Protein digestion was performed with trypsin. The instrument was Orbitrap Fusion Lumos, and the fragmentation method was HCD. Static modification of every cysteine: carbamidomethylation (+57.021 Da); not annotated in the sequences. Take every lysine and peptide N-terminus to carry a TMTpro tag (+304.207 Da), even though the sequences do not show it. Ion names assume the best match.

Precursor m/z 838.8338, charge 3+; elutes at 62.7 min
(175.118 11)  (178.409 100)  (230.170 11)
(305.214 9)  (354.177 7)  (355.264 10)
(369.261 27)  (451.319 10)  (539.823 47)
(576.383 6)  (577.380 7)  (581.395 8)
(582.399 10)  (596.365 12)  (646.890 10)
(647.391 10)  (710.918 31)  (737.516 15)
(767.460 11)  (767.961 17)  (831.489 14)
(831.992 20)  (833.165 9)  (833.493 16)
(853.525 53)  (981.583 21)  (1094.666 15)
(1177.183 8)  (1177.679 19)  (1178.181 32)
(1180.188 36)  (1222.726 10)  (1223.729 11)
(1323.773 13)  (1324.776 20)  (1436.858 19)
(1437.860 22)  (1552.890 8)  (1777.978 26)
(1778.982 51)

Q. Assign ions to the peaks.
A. 175.12 is y1+, 305.21 is intact tag, 354.18 is int(QPQ), 369.26 is b1++, 539.82 is b4++, 596.37 is b5++, 646.89 is b6++, 647.39 is b6++ isotope, 710.92 is b7++, 737.52 is b1+, 767.46 is b8++, 767.96 is b8++ isotope, 831.49 is b9++, 831.99 is b9++ isotope, 833.17 is prec-NH3+++, 833.49 is prec-NH3+++ isotope, 853.53 is y7+, 981.58 is y8+, 1094.67 is y9+, 1222.73 is y10+, 1223.73 is y10+ isotope, 1323.77 is y11+, 1324.78 is y11+ isotope, 1436.86 is y12+, 1437.86 is y12+ isotope, 1777.98 is y15+, 1778.98 is y15+ isotope

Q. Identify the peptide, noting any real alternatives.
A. KPEDITQIQPQQLVLR
Certainty: 0.99

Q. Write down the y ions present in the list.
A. y1, y7, y8, y9, y10, y11, y12 and y15.

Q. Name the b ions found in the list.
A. b1, b4, b5, b6, b7, b8 and b9.